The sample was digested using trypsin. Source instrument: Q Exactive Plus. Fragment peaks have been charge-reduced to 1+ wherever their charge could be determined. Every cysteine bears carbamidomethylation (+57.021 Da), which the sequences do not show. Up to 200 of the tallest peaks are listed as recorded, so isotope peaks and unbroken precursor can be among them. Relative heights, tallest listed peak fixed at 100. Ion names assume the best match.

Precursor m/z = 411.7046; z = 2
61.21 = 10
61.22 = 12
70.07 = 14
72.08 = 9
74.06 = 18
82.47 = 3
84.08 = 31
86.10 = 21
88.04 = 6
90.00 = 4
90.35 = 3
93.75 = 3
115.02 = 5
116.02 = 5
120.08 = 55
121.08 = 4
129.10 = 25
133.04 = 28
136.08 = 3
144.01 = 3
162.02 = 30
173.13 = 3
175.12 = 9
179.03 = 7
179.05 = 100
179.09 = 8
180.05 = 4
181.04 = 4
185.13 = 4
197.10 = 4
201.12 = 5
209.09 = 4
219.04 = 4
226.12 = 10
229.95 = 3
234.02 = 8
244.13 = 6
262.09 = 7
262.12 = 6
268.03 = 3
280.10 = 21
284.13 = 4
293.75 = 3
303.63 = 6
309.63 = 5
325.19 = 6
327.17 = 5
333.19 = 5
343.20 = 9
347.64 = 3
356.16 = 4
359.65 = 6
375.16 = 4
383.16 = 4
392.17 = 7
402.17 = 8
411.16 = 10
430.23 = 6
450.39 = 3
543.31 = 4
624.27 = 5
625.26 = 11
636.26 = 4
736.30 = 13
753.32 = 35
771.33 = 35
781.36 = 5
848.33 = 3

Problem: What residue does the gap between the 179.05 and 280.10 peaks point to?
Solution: A residue mass of 101.05, that of threonine (T), matches the observed gap of 101.05.

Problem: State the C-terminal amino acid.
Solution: C, cysteine.

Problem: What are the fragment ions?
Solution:
m/z 179.05: y(1)
m/z 280.10: y(2)
m/z 244.13: b(2)
m/z 343.20: b(3)
m/z 430.23: b(4)
m/z 543.31: b(5)
m/z 262.09: y(2)-H2O
m/z 226.12: b(2)-H2O
m/z 325.19: b(3)-H2O
m/z 88.04: a(1)
m/z 72.08: immonium V
m/z 74.06: immonium T
m/z 84.08: immonium K-NH3
m/z 86.10: immonium L/I
m/z 133.04: immonium C(cam)
m/z 180.05: y(1) M+1

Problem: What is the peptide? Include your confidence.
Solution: DKVSLTC - very high

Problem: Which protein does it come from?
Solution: Ig gamma-1 chain C region, membrane-bound form (Ighg1, P01869), residues 238 to 244; the same sequence is also encoded elsewhere (other genes: 4).